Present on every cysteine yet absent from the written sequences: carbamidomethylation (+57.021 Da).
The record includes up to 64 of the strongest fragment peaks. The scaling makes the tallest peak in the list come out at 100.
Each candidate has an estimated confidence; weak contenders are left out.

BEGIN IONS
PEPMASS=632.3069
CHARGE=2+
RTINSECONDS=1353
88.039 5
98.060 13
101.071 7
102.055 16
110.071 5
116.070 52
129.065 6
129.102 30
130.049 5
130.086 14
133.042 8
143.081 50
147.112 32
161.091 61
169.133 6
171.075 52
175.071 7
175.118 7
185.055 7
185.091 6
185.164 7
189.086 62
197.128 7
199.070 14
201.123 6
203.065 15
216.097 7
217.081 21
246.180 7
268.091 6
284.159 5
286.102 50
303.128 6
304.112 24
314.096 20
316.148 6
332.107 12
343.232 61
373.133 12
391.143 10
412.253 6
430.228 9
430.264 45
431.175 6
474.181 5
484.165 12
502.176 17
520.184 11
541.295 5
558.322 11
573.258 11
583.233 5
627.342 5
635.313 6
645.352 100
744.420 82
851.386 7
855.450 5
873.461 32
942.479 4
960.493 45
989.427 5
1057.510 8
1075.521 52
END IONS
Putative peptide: STDSEVSQSPVK
Probability: 99%
Other contenders: -
Formula: C51H86N14O23
Error: +0.2 ppm
Cleavages seen: 10 of 11
From protein: CCR4-NOT transcription complex subunit 3 (CNOT3, A0A671XBX2)
Residues: 305-316
Organism: Sparus aurata
Assignments: 88.039 is imm D | 101.071 is imm Q | 102.055 is imm E | 129.102 is y1-H2O | 130.086 is y1-NH3 | 147.112 is y1 | 161.091 is a2 | 169.133 is internal PV-CO | 171.075 is b2-H2O | 175.071 is internal DS-CO | 185.055 is internal DS-H2O | 185.091 is internal SP | 189.086 is b2 | 197.128 is internal PV | 199.070 is internal TD-H2O | 203.065 is internal DS | 216.097 is internal SQ | 217.081 is internal TD | 246.180 is y2 | 284.159 is internal SPV | 286.102 is b3-H2O | 303.128 is internal SQS | 304.112 is b3 | 314.096 is internal DSE-H2O | 316.148 is internal SEV | 332.107 is internal DSE | 343.232 is y3 | 373.133 is b4-H2O | 391.143 is b4 | 412.253 is y4-H2O | 430.264 is y4 | 431.175 is internal DSEV | 502.176 is b5-H2O | 520.184 is b5 | 541.295 is y5-NH3 | 558.322 is y5 | 627.342 is y6-H2O | 645.352 is y6 | 744.420 is y7 | 855.450 is y8-H2O | 873.461 is y8 | 942.479 is y9-H2O | 960.493 is y9 | 1057.510 is y10-H2O | 1075.521 is y10

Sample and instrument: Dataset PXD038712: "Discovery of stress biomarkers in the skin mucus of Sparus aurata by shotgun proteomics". Sample: Sparus aurata. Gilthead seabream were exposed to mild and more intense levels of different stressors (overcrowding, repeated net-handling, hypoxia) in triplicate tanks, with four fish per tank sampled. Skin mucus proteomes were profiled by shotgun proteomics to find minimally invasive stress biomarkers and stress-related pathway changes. The protein sample was treated with trypsin for digestion. The peptides were measured on Q Exactive.